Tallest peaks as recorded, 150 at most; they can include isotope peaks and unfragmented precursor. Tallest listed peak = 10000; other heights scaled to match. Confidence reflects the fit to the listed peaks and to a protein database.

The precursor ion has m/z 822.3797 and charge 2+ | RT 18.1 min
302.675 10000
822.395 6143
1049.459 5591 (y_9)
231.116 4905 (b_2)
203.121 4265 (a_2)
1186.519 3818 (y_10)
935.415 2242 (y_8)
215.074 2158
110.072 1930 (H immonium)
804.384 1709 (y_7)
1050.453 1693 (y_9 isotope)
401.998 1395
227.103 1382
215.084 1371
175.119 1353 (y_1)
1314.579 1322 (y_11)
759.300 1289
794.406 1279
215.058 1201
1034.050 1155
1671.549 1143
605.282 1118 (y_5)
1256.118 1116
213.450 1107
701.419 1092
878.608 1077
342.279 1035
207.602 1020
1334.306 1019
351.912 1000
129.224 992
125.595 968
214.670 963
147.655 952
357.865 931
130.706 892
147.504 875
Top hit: MVVQHNMQAMNANR
Reliability: 90%
Alternatives: none close
Elemental formula: C65H110N24O20S3
Monoisotopic mass: 1642.7490 Da
Intensity explained: 41%
Backbone bonds with an ion: 8 of 13
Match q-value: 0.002
Neutral mass: 1642.745 Da
Stretches of unproven order: M1-V2, Q8-A9, M10-N13

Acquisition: Experimental condition: organism: mouse gut metagenome; material: faeces. Proteolysis was carried out with trypsin. The instrument in this experiment was Q Exactive HF; ions were fragmented by HCD.